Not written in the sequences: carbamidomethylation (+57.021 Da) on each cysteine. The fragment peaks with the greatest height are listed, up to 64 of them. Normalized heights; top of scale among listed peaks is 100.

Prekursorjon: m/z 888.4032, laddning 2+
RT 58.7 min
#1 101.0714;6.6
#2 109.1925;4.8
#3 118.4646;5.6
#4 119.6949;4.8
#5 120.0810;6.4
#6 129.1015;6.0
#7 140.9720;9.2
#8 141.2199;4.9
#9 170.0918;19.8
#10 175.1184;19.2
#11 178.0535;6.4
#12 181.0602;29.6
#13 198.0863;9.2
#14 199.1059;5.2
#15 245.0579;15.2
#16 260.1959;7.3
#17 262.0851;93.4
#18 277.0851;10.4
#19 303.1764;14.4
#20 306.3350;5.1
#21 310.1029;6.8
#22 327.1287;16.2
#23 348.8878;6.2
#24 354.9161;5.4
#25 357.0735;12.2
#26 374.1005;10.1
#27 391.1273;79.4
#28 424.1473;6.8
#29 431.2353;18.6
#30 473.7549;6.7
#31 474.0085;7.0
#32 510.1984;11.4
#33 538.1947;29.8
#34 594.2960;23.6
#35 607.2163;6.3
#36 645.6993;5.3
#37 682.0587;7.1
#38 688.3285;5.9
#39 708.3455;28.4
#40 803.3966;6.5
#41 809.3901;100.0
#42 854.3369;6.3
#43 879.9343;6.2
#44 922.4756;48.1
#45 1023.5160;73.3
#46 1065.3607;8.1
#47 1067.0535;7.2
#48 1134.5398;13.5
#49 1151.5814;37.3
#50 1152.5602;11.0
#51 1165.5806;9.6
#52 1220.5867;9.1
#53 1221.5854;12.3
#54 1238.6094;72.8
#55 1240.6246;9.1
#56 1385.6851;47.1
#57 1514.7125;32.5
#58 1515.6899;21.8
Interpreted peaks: {"175.1184": "y1 +R", "303.1764": "y2 +Q", "431.2353": "y3 +Q", "594.2960": "y4 +Y", "708.3455": "y5 +N", "809.3901": "y6 +T", "922.4756": "y7 +I", "1023.5160": "y8 +T", "1151.5814": "y9 +Q", "1238.6094": "y10 +S", "1385.6851": "y11 +F", "1514.7125": "y12 +E", "262.0851": "b2 +NM[Oxidation]", "391.1273": "b3 +E", "538.1947": "b4 +F", "854.3369": "b7 +SQT", "1134.5398": "y9-NH3", "1220.5867": "y10-H2O", "1221.5854": "y10-NH3", "198.0863": "b2-CH4SO", "245.0579": "b2-NH3", "327.1287": "b3-CH4SO", "374.1005": "b3-NH3", "607.2163": "b5-H2O", "510.1984": "a4", "277.0851": "internal M[Oxidation]E", "101.0714": "imm Q", "120.0810": "imm F"}
Match: NM[Oxidation]EFSQTITNYQQR
P(correct): 0.99
Calculated monoisotopic mass: 1774.7944 Da
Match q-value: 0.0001
Protein's organism: Marchantia polymorpha
Observed mass: 1774.792 Da

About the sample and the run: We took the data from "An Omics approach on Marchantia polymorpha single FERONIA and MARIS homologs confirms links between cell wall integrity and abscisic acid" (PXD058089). This sample is of Marchantia polymorpha origin. The sample: run type: fraction series; material: thallus with rhizoids; pooled conditions: Tak-1, Tak-2, Mpfer-1, Mpmri-1; extract: strong cation exchange fractionation; fraction: SCX fraction 6. For digestion, trypsin was used. Spectra from Q Exactive Plus, fragmentation method HCD.